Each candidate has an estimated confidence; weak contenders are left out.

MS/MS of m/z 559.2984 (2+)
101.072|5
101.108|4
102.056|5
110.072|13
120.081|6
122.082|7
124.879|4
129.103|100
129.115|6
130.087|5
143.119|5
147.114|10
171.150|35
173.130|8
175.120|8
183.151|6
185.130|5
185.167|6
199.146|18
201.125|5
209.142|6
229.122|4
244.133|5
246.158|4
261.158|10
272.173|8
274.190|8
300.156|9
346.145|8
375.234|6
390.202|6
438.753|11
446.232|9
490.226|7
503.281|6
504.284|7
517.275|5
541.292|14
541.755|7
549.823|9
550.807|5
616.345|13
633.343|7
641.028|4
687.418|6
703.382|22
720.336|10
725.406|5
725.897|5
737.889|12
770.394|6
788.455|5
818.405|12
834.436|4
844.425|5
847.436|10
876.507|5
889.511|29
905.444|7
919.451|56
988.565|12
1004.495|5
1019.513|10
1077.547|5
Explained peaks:
y1: 175.12
y2: 246.16
y4: 446.23
y6: 616.35
y7: 703.38
y8: 818.41
y9: 919.45
b2: 199.15
a2: 171.15
immonium E: 102.06
immonium R: 129.12
Ranked matches:
#1 VVTDSGIAEAR | secure
Calculated mass: 1116.5775 Da
Mass error: +4.2 ppm
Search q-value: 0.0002
Protein: ROK family (DEACI_3304, A0A8S0Y404)
Residues: 131-141
Organism: Acididesulfobacillus acetoxydans

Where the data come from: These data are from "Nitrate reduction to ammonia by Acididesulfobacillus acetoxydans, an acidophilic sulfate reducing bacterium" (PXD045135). Sample organism: Acididesulfobacillus acetoxydans. Sample details: strain: DSM 29876; material: cells; medium: anoxic basal medium with glycerol and yeast extract; time: mid-exponential phase; treatment: nitrate as electron acceptor (20 mM nitrate). Digest: trypsin. Setup: Orbitrap Exploris 480, HCD.